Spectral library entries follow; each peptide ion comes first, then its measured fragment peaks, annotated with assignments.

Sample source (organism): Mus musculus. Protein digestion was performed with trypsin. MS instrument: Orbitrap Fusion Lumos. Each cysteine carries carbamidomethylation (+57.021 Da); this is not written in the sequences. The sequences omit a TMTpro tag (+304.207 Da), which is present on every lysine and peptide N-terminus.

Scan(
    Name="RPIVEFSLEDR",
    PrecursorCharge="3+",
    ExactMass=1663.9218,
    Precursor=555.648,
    m_z=np.array([110.071, 112.087, 115.086, 116.070, 120.081, 136.076, 157.108, 158.092, 173.128, 175.119, 183.149, 201.123, 211.144, 229.118, 230.170, 231.161, 246.156, 273.119, 284.155, 290.146, 301.181, 304.193, 305.214, 306.199, 307.197, 310.212, 376.250, 384.151, 419.188, 419.294, 433.273, 439.255, 444.289, 451.320, 452.283, 461.315, 504.241, 532.272, 538.352, 539.315, 541.341, 552.329, 564.313, 585.372, 606.341, 612.367, 619.304, 622.352, 626.431, 640.362, 643.457, 654.426, 667.304, 719.425, 742.525, 743.441, 753.493, 754.338, 760.377, 766.373, 841.367, 871.568, 877.403, 882.536, 895.414, 899.563, 912.405, 954.460, 976.538, 978.543, 994.482, 1018.636, 1046.630, 1063.634, 1090.623, 1105.668, 1107.565, 1115.651, 1133.663, 1186.606, 1190.670, 1204.619, 1218.753, 1219.667, 1228.738, 1246.747, 1334.693, 1343.696, 1347.797, 1352.709, 1362.688, 1375.790, 1435.762, 1487.771, 1490.804, 1492.787, 1508.807, 1536.802, 1646.918, 1664.929]),
    y=np.array([2, 3, 2, 2, 7, 2, 1, 4, 2, 29, 5, 2, 3, 1, 2, 3, 2, 4, 1, 18, 4, 2, 3, 1, 1, 1, 1, 2, 2, 2, 2, 2, 10, 6, 2, 1, 2, 2, 1, 2, 4, 1, 1, 1, 3, 1, 8, 4, 7, 7, 3, 9, 2, 2, 3, 2, 2, 2, 2, 14, 4, 3, 3, 3, 13, 7, 3, 2, 1, 1, 11, 2, 5, 1, 3, 7, 2, 6, 17, 3, 4, 38, 4, 8, 2, 6, 14, 2, 2, 4, 2, 9, 2, 4, 9, 7, 100, 13, 2, 62]),
    label=["", "immonium R-NH3", "", "", "immonium F", "", "y1-H2O+", "y1-NH3+", "", "y1+", "", "", "", "", "", "b1++", "", "y2-NH3+", "", "y2+", "", "", "whole tag", "", "", "internal PIV", "", "", "y3+", "", "", "internal PIVE", "", "", "", "b1+", "", "y4+", "", "", "b2-NH3+", "", "", "", "", "", "y5+", "", "", "", "a3+", "b3-NH3+", "", "", "", "", "b4-NH3+", "", "", "y6+", "", "a5+", "y7-H2O+", "b5-NH3+", "y7+", "b5+", "", "", "", "", "y8+", "a6+", "b6+", "", "", "a7+", "y9+", "b7-H2O+", "b7+", "y10-H2O+", "", "y10+", "a8+", "", "b8-H2O+", "b8+", "", "", "a9+", "", "", "b9+", "", "", "b10+", "", "", "", "", "p+"]
)
Chance of being right: 99%

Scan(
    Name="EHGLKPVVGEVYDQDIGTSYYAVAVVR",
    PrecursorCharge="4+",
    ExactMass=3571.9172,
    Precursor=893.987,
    m_z=np.array([110.071, 116.070, 120.080, 136.075, 158.092, 169.133, 171.076, 171.113, 175.119, 181.580, 183.112, 187.071, 197.128, 200.102, 201.123, 223.107, 227.066, 230.170, 232.177, 235.107, 244.092, 257.160, 274.187, 286.139, 286.162, 296.196, 299.137, 305.214, 314.672, 319.192, 323.224, 342.092, 357.217, 362.235, 371.213, 373.255, 378.167, 388.287, 404.282, 405.212, 406.261, 414.164, 418.298, 434.256, 444.292, 451.320, 478.225, 482.260, 484.774, 493.171, 509.316, 517.366, 522.183, 542.996, 543.360, 548.371, 552.427, 565.367, 571.317, 575.384, 580.363, 603.414, 611.865, 614.396, 628.337, 629.426, 664.727, 678.051, 713.427, 720.960, 741.421, 759.079, 777.460, 940.523, 1017.593, 1027.556, 1128.605, 1138.115, 1145.728, 1167.609, 1173.722, 1185.623, 1298.706, 1341.849, 1367.248, 1369.843, 1413.735, 1468.913, 1498.831, 1530.734, 1541.785, 1557.733, 1626.984, 1631.799, 1654.976, 1754.043, 1786.919, 1833.926, 2032.131, 3033.623]),
    y=np.array([7, 2, 4, 18, 3, 5, 2, 4, 20, 4, 2, 3, 5, 3, 3, 2, 4, 15, 2, 2, 8, 3, 3, 5, 3, 3, 3, 18, 8, 2, 8, 4, 4, 3, 5, 3, 2, 10, 10, 3, 3, 3, 4, 11, 9, 18, 2, 4, 2, 2, 4, 3, 4, 4, 8, 4, 2, 2, 6, 2, 3, 3, 2, 20, 4, 3, 2, 4, 4, 3, 6, 8, 26, 14, 3, 20, 13, 4, 11, 7, 100, 62, 15, 22, 2, 30, 7, 16, 3, 2, 4, 3, 6, 45, 49, 18, 37, 2, 8, 7]),
    label=["immonium H", "", "", "immonium Y", "y1-NH3+", "internal PV-CO", "", "internal GL", "y1+", "", "", "internal GE", "internal PV", "", "", "", "", "", "", "internal YA", "internal DQ", "y2-NH3+", "y2+", "internal VGE", "b2++", "internal PVV", "", "whole tag", "b3++", "", "", "", "", "", "b4++", "y3+", "internal VYD", "", "", "internal YAVA", "a1+", "internal SYY", "", "b1+", "y4+", "", "", "internal PVVGE", "", "", "b9+++", "", "internal YDQD", "", "y5+", "", "", "", "b2+", "", "", "internal GLK", "", "y6+", "b3+", "internal KPV", "", "b13+++", "a4+", "", "b4+", "b15+++", "y7+", "y8+", "", "y9+", "y10+", "b15++", "a5+", "y11-H2O+", "b5+", "y11+", "y12+", "a7+", "", "b7+", "y13+", "b8+", "", "", "y14+", "", "a10+", "", "b10+", "b11+", "", "", "b13+", ""]
)
Chance of being right: 99%